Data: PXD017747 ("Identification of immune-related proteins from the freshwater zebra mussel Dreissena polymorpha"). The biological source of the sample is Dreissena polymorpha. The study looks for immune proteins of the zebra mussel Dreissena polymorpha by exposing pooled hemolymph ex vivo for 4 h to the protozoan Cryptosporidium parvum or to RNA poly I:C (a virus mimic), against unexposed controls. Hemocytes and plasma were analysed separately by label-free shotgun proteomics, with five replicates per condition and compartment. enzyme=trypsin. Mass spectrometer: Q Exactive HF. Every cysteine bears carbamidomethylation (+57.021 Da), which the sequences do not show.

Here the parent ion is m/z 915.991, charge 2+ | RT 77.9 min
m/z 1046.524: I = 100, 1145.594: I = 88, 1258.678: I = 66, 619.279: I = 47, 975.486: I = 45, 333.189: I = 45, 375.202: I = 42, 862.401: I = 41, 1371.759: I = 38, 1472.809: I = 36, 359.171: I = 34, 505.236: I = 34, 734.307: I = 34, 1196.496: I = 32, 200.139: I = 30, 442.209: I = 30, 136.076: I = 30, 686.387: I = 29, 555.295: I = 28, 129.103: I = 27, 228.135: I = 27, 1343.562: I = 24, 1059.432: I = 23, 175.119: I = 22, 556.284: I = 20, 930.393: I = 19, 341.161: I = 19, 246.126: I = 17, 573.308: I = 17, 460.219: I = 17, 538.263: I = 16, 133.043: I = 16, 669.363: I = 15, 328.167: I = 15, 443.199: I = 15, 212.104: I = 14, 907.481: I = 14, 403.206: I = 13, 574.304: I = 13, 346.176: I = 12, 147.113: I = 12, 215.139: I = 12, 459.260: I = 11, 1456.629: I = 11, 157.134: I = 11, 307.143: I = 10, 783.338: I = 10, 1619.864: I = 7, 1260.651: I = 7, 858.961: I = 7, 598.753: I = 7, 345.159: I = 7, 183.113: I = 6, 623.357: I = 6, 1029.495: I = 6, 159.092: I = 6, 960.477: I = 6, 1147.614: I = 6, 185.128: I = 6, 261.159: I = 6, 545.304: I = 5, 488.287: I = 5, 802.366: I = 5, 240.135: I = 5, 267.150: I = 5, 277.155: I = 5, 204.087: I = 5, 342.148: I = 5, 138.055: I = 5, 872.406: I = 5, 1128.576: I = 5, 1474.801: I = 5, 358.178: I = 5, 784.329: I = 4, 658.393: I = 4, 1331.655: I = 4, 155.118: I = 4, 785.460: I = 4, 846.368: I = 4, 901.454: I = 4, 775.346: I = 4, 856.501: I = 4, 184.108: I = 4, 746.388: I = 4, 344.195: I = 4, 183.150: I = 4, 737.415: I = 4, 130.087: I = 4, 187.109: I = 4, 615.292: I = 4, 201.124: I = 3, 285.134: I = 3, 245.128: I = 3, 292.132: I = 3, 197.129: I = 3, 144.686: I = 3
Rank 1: NPFTLLVALKDSENGGR - confident, 99%
Modified residues: none; Theoretical neutral mass: 1829.9636 Da; Source protein: Maltase (DPMN_083432, A0A9D3Y8W0); Protein positions: 1802-1818; Protein's organism: Dreissena polymorpha; Stretches of unproven order: S12-E13, N14-G16
Peaks accounted for: 157.134: int(AL-CO); 175.119: y1; 184.108: a2; 185.128: int(AL); 197.129: int(TL-H2O); 212.104: b2; 215.139: int(TL); 245.128: int(PF); 328.167: int(PFT-H2O); 341.161: b3-H2O; 342.148: b3-NH3; 346.176: int(PFT); 359.171: b3; 403.206: y4; 442.209: b4-H2O; 459.260: int(PFTL); 460.219: b4; 555.295: b5-H2O; 556.284: b5-NH3; 573.308: b5; 619.279: y6; 658.393: a6; 669.363: b6-NH3; 686.387: b6; 734.307: y7; 785.460: b7; 856.501: b8; 858.961: y16^2; 862.401: y8; 907.481: parent-NH3^2; 975.486: y9; 1029.495: y10-NH3; 1046.524: y10; 1128.576: y11-NH3; 1145.594: y11; 1258.678: y12; 1371.759: y13; 1472.809: y14; 1619.864: y15